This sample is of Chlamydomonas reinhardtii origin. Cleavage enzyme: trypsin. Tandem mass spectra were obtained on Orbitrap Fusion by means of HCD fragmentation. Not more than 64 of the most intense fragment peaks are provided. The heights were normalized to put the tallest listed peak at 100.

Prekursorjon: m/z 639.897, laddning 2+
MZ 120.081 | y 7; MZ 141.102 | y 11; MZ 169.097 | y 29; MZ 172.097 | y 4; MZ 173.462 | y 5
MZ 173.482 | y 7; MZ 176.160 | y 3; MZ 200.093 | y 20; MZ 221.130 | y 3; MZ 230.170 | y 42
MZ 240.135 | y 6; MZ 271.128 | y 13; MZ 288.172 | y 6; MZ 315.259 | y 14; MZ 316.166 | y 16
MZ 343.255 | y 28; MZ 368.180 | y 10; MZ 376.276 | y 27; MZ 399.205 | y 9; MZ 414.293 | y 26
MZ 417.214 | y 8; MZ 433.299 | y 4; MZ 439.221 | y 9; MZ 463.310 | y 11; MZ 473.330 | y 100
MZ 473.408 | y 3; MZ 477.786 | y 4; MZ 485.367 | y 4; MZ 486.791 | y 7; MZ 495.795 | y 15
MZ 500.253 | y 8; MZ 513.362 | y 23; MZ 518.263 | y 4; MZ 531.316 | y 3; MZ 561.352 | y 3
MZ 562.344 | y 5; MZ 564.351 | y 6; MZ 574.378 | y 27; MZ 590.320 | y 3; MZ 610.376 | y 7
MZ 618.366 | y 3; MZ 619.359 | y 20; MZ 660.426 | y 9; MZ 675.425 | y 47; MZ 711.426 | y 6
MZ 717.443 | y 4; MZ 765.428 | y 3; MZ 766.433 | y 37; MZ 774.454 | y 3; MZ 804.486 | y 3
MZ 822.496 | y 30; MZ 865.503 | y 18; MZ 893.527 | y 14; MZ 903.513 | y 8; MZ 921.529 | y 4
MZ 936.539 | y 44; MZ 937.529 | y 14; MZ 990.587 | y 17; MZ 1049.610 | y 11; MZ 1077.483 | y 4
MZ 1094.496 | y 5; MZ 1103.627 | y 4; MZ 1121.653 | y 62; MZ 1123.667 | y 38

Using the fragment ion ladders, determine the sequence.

The neutral mass calculated from the precursor m/z 639.897 and charge 2+ is 1277.779 Da.

y series, read from the C-terminus, starting from water plus a proton (19.018):
y1 376.276: +357.258 = K(+229.16)
y? 562.344: +186.068 = possibly W, or A + D, or E + G (order not shown)
y? 619.359: +57.015 = G
y? 766.433: +147.074 = F
y? 865.503: +99.070 = V
y? 936.539: +71.036 = A
From the final y ion to the full peptide (MH+): 342.25 = L/I with the terminal +229.16

b ions read from the N-terminal end; the starting point is a proton (1.007):
b1 343.255: +342.248 = L/I with the terminal +229.16
b2 414.293: +71.038 = A
b3 513.362: +99.069 = V
b4 660.426: +147.064 = F
b5 717.443: +57.017 = G
b? 903.513: +186.070 = possibly W, or A + D, or E + G (order not shown)
From: last b ion; to: whole peptide (MH+ - H2O); difference: 357.26 = K(+229.16)

That gives [+229.1629]-LAVFG{186.070}K[+229.1629]; these steps do not settle the rest. Leu and Ile weigh the same, so both are written L.

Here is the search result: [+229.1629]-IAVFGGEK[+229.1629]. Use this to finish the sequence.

186.070: GE, 186.064 by calculation
Total: 1277.775 Da calculated, 1277.779 Da from the precursor.

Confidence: 99%
Matched peaks: 936.539 -> y7 | 230.170 -> whole tag | 766.433 -> y5 | 343.255 -> b1 | 376.276 -> y1 | 414.293 -> b2 | 513.362 -> b3 | 619.359 -> y4 | 865.503 -> y6 | 315.259 -> a1 | 660.426 -> b4 | 903.513 -> b7 | 120.081 -> imm F | 562.344 -> y3 | 485.367 -> a3 | 717.443 -> b5